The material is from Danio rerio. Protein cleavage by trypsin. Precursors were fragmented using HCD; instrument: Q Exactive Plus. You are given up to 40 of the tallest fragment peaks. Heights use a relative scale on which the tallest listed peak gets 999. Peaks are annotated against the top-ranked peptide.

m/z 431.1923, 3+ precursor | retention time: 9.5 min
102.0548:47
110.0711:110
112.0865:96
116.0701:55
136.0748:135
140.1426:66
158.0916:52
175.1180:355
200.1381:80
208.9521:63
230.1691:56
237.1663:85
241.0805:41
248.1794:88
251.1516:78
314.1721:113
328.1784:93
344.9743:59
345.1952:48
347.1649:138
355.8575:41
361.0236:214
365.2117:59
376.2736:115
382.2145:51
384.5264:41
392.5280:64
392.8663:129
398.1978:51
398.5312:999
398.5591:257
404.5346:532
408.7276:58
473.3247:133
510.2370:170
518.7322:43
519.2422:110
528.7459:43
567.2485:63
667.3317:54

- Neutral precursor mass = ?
  With 1.00728 as the proton mass, (m/z − 1.00728) × 3 = 1290.555 Da.

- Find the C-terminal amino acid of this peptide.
  Arginine, written R.

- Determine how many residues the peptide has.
  It has 9 residues.

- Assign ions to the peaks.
  y(1) +R 175.1180
y(3) +GD 347.1649
y(5) +GY 567.2485
b(1) +[+229.1629]-D 345.1952
b(2)^2 +R 251.1516
y(1)-17 158.0916
b(4)-98^2 314.1721
precursor-98^3 398.5312
imm(R-17) 112.0865
imm(Y) 136.0748
tag ion 230.1691

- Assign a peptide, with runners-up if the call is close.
  [+229.1629]-DRGS[+79.9663]GYGDR
Est. probability: 99%

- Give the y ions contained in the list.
  y1, y3 and y5.

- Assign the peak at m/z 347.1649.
  The annotation at m/z 347.1649 is y(3), which stands for the last 3 residues (GDR), charge 1+.

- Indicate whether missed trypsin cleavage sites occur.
  1 left uncut: after R2.